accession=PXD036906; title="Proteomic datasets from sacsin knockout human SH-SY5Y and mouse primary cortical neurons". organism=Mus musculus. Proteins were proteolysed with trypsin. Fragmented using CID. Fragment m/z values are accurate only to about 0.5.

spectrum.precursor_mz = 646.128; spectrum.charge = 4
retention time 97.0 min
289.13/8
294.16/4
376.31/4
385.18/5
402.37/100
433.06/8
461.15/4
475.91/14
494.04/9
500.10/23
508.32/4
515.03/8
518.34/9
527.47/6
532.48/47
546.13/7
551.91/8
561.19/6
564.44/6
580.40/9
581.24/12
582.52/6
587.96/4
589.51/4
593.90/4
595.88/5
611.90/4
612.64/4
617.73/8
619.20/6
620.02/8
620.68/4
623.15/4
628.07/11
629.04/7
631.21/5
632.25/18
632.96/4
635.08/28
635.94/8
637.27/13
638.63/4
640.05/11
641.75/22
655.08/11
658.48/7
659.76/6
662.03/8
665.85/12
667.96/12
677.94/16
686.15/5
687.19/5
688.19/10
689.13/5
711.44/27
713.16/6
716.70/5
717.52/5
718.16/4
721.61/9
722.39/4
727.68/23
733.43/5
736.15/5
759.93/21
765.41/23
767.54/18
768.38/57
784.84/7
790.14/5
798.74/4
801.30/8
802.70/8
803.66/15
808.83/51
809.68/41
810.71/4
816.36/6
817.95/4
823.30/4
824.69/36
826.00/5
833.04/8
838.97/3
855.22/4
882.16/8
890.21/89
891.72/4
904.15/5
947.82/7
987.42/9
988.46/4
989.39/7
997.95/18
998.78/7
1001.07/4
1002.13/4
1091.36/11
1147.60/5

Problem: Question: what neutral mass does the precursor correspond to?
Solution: The calculation (m/z − 1.00728) × 4 returns 2580.483 Da.

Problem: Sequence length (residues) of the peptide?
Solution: It has 17 residues.

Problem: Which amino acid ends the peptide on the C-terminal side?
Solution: Arginine [R].

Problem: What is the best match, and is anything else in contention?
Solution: [TMT6plex]-K[TMT6plex]TDFIPYRDSVLTWLLR, probability 0.99

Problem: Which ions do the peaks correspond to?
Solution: b3++ at 402.37, y14++ at 890.21, b5++ or b9+++ at 532.48, y11++ at 711.44, parent-H2O++++ at 641.75, y12++ at 759.93, y16++ or b13++ at 997.95, y15+++ or b12+++ at 632.25, b4++ at 475.91, y16+++ or b13+++ at 665.85, b6++ at 581.24, b14++ at 1091.36, y5 or b2 at 688.19, y8 at 987.42, y6 at 801.30, y9++ at 551.91, y8 iso1 at 988.46

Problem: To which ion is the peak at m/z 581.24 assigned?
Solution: m/z 581.24 is b6++: the first 6 residues (KTDFIP), charge 2+.